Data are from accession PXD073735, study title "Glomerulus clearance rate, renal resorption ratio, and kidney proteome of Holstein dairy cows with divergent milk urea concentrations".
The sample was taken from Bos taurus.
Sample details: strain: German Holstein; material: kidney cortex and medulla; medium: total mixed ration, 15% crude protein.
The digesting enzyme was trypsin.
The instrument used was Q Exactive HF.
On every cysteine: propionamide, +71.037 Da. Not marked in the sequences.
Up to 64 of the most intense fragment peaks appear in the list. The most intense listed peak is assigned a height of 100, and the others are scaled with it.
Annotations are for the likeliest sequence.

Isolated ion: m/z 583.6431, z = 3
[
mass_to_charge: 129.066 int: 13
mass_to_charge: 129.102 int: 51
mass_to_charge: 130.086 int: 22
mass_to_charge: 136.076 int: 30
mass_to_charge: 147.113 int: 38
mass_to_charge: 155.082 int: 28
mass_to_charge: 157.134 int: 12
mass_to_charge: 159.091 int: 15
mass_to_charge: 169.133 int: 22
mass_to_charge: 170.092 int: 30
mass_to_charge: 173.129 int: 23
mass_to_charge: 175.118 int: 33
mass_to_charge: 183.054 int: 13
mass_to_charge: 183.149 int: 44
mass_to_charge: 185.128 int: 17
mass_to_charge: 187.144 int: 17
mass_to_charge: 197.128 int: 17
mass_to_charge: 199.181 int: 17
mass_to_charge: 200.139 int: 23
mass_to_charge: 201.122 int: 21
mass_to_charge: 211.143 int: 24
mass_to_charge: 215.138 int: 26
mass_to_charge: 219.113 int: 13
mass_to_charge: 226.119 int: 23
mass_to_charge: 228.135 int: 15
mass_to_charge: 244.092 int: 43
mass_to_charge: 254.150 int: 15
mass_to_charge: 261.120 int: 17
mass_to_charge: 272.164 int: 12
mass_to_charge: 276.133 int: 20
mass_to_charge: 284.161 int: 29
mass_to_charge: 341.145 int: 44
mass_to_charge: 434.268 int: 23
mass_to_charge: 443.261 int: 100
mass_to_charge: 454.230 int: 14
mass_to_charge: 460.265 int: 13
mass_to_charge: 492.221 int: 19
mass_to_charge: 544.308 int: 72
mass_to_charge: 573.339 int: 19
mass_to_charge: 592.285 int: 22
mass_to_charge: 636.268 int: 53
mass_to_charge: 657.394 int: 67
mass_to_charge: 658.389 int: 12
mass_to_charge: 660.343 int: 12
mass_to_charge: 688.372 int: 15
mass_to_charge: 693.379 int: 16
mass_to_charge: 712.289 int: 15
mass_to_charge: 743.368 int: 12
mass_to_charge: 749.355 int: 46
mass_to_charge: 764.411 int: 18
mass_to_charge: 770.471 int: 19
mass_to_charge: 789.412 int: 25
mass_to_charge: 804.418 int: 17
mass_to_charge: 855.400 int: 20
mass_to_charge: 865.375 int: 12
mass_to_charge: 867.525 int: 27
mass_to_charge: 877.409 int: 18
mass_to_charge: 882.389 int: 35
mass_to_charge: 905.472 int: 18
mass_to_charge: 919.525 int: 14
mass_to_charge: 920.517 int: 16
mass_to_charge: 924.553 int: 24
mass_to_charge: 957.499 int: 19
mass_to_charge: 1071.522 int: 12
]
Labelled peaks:
ion	m/z
y1	147.113
y4	443.261
y5	544.308
y6	657.394
y7	770.471
y8	867.525
y8++	434.268
y9	924.553
b2	129.066
b3	244.092
b8	712.289
b10	882.389
y1-H2O	129.102
y1-NH3	130.086
y2-H2O	200.139
y2-NH3	201.122
b10-NH3	865.375
internal-PGA	226.119
internal-DQP	341.145
internal-PGADL	454.230
Candidate: AGDQPGADLGPLITPQAK
Chance of being right: 99%
PTMs: none
Formula: C76H125N21O26
Calculated mass: 1747.9105 Da
Mass error: -1.7 ppm
Explained intensity: 43%
Backbone bonds with an ion: 10 of 17
Source protein: Methylmalonate-semialdehyde/malonate-semialdehyde dehydrogenase [acylating], mitochondrial (ALDH6A1, Q07536)
Residues: 349-366
Protein's organism: Bos taurus
Specificity: one end was not made by the enzyme